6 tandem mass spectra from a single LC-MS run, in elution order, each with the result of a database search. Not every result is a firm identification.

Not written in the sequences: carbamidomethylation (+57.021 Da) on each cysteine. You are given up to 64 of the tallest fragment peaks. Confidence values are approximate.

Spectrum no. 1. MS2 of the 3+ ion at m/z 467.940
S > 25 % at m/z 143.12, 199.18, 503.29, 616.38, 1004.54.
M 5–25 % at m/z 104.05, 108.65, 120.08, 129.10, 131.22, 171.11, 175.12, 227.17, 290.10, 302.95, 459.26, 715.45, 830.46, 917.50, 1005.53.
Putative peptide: LLGISSDVIEKAR with an M+1 precursor, 0.99
Modified residues: none
Monoisotopic mass: 1399.8035 Da
Order not fixed by the main ion series: G3-I4, E10-A12
Fragment matches: 143.12 is int. LG-CO, 199.18 is a2, 1004.54 is y9, 616.38 is y5, 503.29 is y4, 227.17 is b2, 171.11 is int. LG, 917.50 is y8, 830.46 is y7, 715.45 is y6, 175.12 is y1, 459.26 is y8++, 290.10 is int. SSD

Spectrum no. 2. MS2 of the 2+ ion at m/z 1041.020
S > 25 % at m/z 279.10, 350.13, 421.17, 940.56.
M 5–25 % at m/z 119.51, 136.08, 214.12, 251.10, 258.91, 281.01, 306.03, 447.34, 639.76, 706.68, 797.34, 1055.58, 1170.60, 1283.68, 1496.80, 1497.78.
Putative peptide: DYAAYNVLDDPELRQGIK with an M+1 precursor, 0.90
Modified residues: none
Monoisotopic mass: 2079.0273 Da
Order not fixed by the main ion series: D1-Y2, N6-V7, P11-K18
Fragment matches: 940.56 is y8, 350.13 is b3, 421.17 is b4, 279.10 is b2, 251.10 is a2, 1055.58 is y9, 1283.68 is y11, 797.34 is b7, 1496.80 is y13, 1170.60 is y10, 136.08 is Imm-Y, 214.12 is int. NV

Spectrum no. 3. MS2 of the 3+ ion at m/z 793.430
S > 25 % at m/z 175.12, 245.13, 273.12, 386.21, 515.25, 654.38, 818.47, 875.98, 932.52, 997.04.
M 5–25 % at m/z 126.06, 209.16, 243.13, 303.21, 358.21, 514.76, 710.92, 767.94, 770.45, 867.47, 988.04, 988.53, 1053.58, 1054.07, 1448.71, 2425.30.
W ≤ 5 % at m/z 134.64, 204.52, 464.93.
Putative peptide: (fo)-PFLELDTNLPANRVPAGLEKR, 0.85; alternatively anything else, 0.15
Modified residues: formylation on the N-terminus
Monoisotopic mass: 2377.2754 Da
Order not fixed by the main ion series: P10-V14, P15-E19
Fragment matches: 273.12 is b2, 932.52 is y17++, 997.04 is y18++, 245.13 is a2, 818.47 is y15++, 875.98 is y16++, 386.21 is b3, 654.38 is y12++, 175.12 is y1, 515.25 is b4, 303.21 is y2, 358.21 is a3, 988.53 is y18-NH3++, 770.45 is y7, 126.06 is b1, 1053.58 is y19++, 767.94 is y14++, 988.04 is y18-H2O++, 710.92 is y13++, 243.13 is int. LE, 867.47 is y16-NH3++

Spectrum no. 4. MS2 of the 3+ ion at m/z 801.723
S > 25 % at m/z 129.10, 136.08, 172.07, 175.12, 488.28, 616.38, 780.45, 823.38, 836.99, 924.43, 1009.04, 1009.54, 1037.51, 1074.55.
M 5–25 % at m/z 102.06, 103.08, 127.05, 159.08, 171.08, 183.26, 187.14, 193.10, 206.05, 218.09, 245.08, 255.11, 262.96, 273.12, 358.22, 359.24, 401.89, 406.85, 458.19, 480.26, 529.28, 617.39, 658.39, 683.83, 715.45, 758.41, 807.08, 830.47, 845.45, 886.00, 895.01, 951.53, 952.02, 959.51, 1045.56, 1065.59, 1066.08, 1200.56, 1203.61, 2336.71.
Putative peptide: LGLMRDDTIYEDEDVKEAIR and a sodium ion in place of a proton (+21.982 Da), position not fixed by the fragments, 0.90
Fragment matches: 136.08 is Imm-Y, 1037.51 is b9, 924.43 is b8, 616.38 is y5, 175.12 is y1, 823.38 is b7, 488.28 is y4, 1074.55 is y9, 715.45 is y6, 830.47 is y7, 959.51 is y8, 359.24 is y3, 245.08 is int. ED, 683.83 is y11++, 1200.56 is b10, 358.22 is y6++, 480.26 is y8++, 102.06 is Imm-E

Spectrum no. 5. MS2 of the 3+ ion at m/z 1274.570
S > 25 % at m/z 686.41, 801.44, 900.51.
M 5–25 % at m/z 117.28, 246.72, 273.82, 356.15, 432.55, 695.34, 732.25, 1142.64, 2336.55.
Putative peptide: GLEDEQKM(ox)LTESGDPEEEEEEEEELVDPLTTVR with an M+1 precursor, 0.55; alternatively anything else, 0.45
Fragment matches: 686.41 is y6, 801.44 is y7, 900.51 is y8, 1142.64 is y10, 356.15 is int. PEE

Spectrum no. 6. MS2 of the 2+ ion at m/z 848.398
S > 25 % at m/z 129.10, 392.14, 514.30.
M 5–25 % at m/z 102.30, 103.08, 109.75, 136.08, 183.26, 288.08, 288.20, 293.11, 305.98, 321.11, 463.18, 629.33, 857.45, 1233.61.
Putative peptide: (ac)-DYAAYNVLDDPELR, 0.90
Modified residues: acetylation on the N-terminus
Monoisotopic mass: 1694.7788 Da
Order not fixed by the main ion series: D1-Y2, Y5-V7, L8-D9, P11-E12, L13-R14
Fragment matches: 514.30 is y4, 392.14 is b3, 321.11 is b2, 1233.61 is y10, 857.45 is y7, 463.18 is b4, 293.11 is a2, 288.20 is y2, 629.33 is y5, 136.08 is Imm-Y

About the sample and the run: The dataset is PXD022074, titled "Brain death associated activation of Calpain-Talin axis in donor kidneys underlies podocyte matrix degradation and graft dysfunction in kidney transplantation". Sample: Homo sapiens. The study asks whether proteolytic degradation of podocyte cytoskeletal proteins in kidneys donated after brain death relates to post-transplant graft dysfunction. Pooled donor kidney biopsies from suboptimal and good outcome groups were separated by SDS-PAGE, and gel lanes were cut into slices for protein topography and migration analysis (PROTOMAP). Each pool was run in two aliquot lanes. The sample: run type: fraction series; material: kidney cortex biopsy, pooled; fraction: gel slice 23. Digestion protease: trypsin. The instrument in this experiment was Q Exactive HF.